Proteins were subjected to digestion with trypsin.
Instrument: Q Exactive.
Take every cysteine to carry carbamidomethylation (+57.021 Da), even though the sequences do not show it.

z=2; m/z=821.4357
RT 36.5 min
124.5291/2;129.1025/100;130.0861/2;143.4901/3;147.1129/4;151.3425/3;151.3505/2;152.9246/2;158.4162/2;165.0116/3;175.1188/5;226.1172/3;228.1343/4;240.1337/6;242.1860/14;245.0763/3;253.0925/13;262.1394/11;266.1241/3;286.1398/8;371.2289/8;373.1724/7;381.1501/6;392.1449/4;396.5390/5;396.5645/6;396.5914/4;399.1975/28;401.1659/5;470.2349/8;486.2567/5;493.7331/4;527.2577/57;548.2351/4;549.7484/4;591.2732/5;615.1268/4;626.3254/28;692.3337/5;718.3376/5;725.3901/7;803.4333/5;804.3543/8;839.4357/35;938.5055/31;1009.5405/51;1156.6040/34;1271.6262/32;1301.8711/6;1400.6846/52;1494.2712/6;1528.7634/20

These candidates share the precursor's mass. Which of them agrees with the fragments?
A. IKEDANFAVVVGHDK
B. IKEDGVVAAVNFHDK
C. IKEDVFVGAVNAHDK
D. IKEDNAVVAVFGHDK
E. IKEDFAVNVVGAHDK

E. The b and y ions that match come to 10 for A, 10 for B, 11 for C, 10 for D and 18 for E.

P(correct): 99%
What each peak is: 129.1025 [y1-H2O]; 527.2577 [y5]; 1400.6846 [y13]; 1009.5405 [y10]; 839.4357 [y8]; 1156.6040 [y11]; 1271.6262 [y12]; 938.5055 [y9]; 399.1975 [y3]; 626.3254 [y6]; 1528.7634 [y14]; 242.1860 [b2]; 253.0925 [internal-HD]; 262.1394 [y2]; 470.2349 [y4]; 371.2289 [b3]; 373.1724 [internal-KED]; 725.3901 [y7]; 381.1501 [internal-GAHD]; 803.4333 [b7]; 692.3337 [y13-NH3++]; 486.2567 [b4]; 392.1449 [internal-EDF]; 228.1343 [internal-VGA]; 147.1129 [y1]; 266.1241 [internal-GAH]; 245.0763 [internal-ED]; 130.0861 [y1-NH3]